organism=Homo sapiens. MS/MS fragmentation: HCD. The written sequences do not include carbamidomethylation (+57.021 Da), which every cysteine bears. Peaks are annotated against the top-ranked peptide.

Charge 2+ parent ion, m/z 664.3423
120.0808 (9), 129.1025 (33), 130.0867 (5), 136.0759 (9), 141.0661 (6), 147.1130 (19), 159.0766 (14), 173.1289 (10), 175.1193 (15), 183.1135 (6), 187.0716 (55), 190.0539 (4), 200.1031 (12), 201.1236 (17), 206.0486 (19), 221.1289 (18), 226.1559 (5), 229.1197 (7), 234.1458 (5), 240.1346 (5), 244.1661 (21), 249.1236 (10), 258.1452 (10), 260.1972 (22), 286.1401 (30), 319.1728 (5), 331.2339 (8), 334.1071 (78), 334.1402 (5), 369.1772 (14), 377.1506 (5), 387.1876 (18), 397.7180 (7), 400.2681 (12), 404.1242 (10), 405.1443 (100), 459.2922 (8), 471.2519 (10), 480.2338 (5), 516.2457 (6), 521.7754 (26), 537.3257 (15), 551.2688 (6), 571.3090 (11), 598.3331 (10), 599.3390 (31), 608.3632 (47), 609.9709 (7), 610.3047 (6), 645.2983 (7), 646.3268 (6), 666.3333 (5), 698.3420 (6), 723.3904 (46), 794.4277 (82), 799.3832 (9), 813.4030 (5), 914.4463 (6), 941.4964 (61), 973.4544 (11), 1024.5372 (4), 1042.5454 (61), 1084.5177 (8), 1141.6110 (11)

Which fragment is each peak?
mz,ion
147.1130,y1
244.1661,y2
400.2681,y3
537.3257,y4
608.3632,y5
723.3904,y6
794.4277,y7
397.7180,y7^2
941.4964,y8
471.2519,y8^2
1042.5454,y9
521.7754,y9^2
1141.6110,y10
571.3090,y10^2
187.0716,b2
286.1401,b3
387.1876,b4
1084.5177,b10
129.1025,y1-H2O
130.0867,y1-NH3
226.1559,y2-H2O
1024.5372,y9-H2O
369.1772,b4-H2O
516.2457,b5-H2O
159.0766,a2
258.1452,a3
173.1289,VT-CO internal
183.1135,VT-H2O internal
201.1236,VT internal
221.1289,TF-CO internal
229.1197,EV internal
249.1236,TF internal
334.1402,FAD internal
480.2338,DAHR internal
120.0808,imm(F)

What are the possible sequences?
GEVTFADAHRPK (confident)

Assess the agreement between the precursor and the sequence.
The m/z should be 664.3413 in theory, so the error is +1.5 ppm.

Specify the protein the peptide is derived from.
Serine/arginine-rich splicing factor 5 (SRSF5, Q13243), residues 132 to 143.

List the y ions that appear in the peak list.
y1, y2, y3, y4, y5, y6, y7, y8, y9 and y10.

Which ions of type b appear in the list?
b2, b3, b4 and b10.